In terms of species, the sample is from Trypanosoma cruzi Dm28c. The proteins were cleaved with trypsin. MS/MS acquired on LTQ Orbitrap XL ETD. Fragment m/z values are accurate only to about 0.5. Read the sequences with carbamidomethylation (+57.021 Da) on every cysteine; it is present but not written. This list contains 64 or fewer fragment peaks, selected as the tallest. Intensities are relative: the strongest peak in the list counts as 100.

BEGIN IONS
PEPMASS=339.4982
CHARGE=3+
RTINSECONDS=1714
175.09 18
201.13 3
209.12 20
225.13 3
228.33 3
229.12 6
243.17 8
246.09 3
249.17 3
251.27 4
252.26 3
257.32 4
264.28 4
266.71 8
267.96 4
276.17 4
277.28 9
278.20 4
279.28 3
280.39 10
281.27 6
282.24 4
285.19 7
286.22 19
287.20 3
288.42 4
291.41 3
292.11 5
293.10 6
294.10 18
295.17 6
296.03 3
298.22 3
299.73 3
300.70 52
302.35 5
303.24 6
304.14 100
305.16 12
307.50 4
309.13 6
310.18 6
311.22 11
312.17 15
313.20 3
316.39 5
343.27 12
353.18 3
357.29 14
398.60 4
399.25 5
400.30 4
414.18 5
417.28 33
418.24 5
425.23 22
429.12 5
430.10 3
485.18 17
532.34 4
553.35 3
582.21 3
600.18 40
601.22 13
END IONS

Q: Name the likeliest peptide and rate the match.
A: FHEADIER
Conf.: almost certain, 99%

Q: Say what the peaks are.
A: y2 304.14, b5++ 300.70, b5 600.18, y3 417.28, y3++ 209.12, y2-H2O 286.22, y1 175.09, b4 485.18, b6++ 357.29, b5 isotope 601.22, y4++ 266.71, b2 285.19, y3 isotope 418.24, y3-H2O 399.25, b3 414.18, y4 532.34

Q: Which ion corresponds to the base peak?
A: m/z 304.14 represents y2, namely the last 2 residues (ER), charge 1+.

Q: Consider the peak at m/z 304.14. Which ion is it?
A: m/z 304.14: y2, the last 2 residues (ER), charge 1+.

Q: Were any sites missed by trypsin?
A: The peptide contains none.